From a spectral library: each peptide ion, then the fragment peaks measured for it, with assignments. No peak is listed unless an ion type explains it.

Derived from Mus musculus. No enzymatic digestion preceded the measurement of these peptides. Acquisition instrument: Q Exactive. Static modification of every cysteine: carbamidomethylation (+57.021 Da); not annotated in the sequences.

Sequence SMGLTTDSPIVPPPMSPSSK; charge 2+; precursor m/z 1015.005
> 1323.703  0.027 y13
> 1236.662  0.115 y12
> 1102.550  0.044 b11
> 1084.536  0.033 b11-H2O
> 1026.529  0.070 y10
> 985.474  0.022 b10-H2O
> 927.461  1.000 y9
> 909.450  0.047 y9-H2O
> 830.406  0.157 y8
> 812.398  0.017 y8-H2O
> 793.335  0.023 b8
> 775.326  0.029 b8-H2O
> 733.353  0.074 y7
> 706.301  0.022 b7
> 688.291  0.019 b7-H2O
> 573.271  0.017 b6-H2O
> 510.236  0.046 int(PPPMS)
> 505.262  0.034 y5
> 490.237  0.019 b5
> 472.223  0.019 b5-H2O
> 418.230  0.054 y4
> 413.188  0.017 int(PPMS)
> 389.185  0.019 b4
> 361.189  0.026 a4
> 276.101  0.071 b3
> 272.162  0.018 int(GLT)
> 219.080  0.019 b2
> 215.139  0.031 int(LT)
> 211.144  0.023 int(PI)
> 197.128  0.024 int(VP)
> 185.092  0.021 int(SP)
> 169.133  0.018 int(VP-CO)
> 129.102  0.072 y1-H2O
Confidence: 99%

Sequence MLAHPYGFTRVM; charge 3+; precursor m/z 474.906
> 1291.657  0.097 y11
> 1178.583  0.020 y10
> 1107.534  0.067 y9
> 1089.527  0.136 y9-H2O
> 970.475  1.000 y8
> 953.455  0.024 y8-NH3
> 952.465  0.015 y8-H2O
> 873.426  0.179 y7
> 722.359  0.043 int(PYGFTR)
> 710.363  0.254 y6
> 653.341  0.023 y5
> 506.272  0.052 y4
> 462.243  0.010 int(GFTR)
> 453.227  0.014 b4
> 425.233  0.012 a4
> 405.224  0.051 y3
> 322.186  0.152 int(LAH)
> 318.145  0.012 int(PYG)
> 261.123  0.022 int(PY)
> 245.131  0.023 b2
> 235.119  0.030 int(HP)
> 233.128  0.082 int(PY-CO)
> 217.136  0.197 a2
> 209.103  0.201 int(AH)
> 181.108  0.061 int(AH-CO)
> 136.076  0.100 imm(Y)
> 120.081  0.122 imm(F)
> 110.071  0.314 imm(H)
> 104.053  0.225 imm(M)
Confidence: 99%

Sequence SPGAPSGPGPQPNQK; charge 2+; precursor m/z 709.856
> 1234.606  0.073 y13
> 1106.557  1.000 y11
> 1089.523  0.047 y11-NH3
> 1009.493  0.198 y10
> 933.433  0.093 b11
> 922.472  0.248 y9
> 865.448  0.169 y8
> 805.381  0.068 b10
> 768.394  0.061 y7
> 666.328  0.079 y14^2
> 554.251  0.096 b7
> 553.783  0.354 y11^2
> 536.240  0.053 b7-H2O
> 486.267  0.304 y4
> 469.240  0.079 y4-NH3
> 461.737  0.047 y9^2
> 313.151  0.414 b4
> 295.140  0.198 b4-H2O
> 285.156  0.300 a4
> 283.139  0.068 int(GPQ)
> 258.145  0.065 y2-NH3
> 242.113  0.573 b3
> 226.118  0.191 int(PQ)
> 224.103  0.104 b3-H2O
> 185.092  0.189 b2
> 169.097  0.077 int(AP)
> 157.097  0.133 a2
> 155.081  0.065 int(PG)
> 129.102  0.268 y1-H2O
> 129.066  0.066 int(GA)
> 127.087  0.064 int(PG-CO)
> 101.070  0.091 imm(Q)
Confidence: 99%

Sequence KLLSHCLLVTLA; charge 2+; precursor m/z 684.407
> 1278.759  0.150 b11
> 1260.748  0.125 b11-H2O
> 1165.683  0.640 b10
> 1147.668  0.863 b10-H2O
> 1137.684  0.110 a10
> 1064.627  0.794 b9
> 1036.637  0.212 a9
> 965.559  1.000 b8
> 937.565  0.392 a8
> 852.479  0.543 b7
> 739.390  0.174 b6
> 304.186  0.070 y3
> 242.186  0.082 b2
> 203.139  0.259 y2
> 110.071  0.200 imm(H)
Confidence: 99%